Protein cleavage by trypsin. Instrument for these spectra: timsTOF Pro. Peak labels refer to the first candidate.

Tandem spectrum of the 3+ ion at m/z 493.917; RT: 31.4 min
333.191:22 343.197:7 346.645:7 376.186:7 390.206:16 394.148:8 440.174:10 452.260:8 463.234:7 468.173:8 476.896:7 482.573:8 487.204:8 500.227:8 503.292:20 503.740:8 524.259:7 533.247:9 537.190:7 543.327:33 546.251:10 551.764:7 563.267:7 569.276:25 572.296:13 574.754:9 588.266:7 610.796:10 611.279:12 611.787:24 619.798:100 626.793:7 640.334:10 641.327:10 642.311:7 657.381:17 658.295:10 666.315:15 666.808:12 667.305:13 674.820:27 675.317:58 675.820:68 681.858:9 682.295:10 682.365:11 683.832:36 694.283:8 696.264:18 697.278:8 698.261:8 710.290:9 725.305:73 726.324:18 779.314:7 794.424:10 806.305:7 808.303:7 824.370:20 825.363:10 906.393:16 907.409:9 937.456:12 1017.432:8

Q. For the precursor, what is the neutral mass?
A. M = (m/z − 1.00728) × 3 = 1478.729 Da.

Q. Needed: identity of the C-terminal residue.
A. Lysine, K.

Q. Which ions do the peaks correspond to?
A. 333.191: y2, 543.327: y4, 657.381: y5, 794.424: y6, 569.276: y9(2+), 619.798: y10(2+), 683.832: y11(2+), 343.197: b3, 667.305: b11(2+), 640.334: y5-17, 610.796: y10-18(2+), 611.279: y10-17(2+), 674.820: y11-18(2+), 675.317: y11-17(2+), 1017.432: b9-17, 675.820: y11-17(2+)+i

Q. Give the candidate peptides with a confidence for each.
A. LQTDNNHNPLWK
Certainty: 99%

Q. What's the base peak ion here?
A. The ion y10(2+) accounts for m/z 619.798: the last 10 residues (TDNNHNPLWK), charge 2+.

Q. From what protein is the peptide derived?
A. Aminopeptidase (CE91St7_24090, A0AA37NMY9), residues 174 to 185; number of other genes with the same peptide: 3.